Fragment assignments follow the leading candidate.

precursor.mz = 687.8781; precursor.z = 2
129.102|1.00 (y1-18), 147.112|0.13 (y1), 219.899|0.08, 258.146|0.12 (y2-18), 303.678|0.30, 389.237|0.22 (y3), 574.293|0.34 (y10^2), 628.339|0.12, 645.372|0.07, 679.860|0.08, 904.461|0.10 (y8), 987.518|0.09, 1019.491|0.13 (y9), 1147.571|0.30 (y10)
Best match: KVKDLTDADLEK, probability 0.90
Formula: C59H103N15O22
Calculated monoisotopic mass: 1373.7402 Da
Matched intensity: 76%
Cleavages seen: 5 of 11
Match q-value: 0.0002
Observed mass: 1373.742 Da

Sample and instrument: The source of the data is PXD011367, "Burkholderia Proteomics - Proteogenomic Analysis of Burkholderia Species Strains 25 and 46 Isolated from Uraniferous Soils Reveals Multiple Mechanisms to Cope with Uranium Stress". The analysed material came from Burkholderia sp. H5.7(2011). Sample conditions: strain: SRS-46; genome: SAMN08567954; material: cells; treatment: untreated (no uranium); dose: 0 µM uranium; time: 1 day; medium: 4 M medium with 0.04% yeast extract. The proteins had been digested by trypsin. What were the spectra measured on? Q Exactive.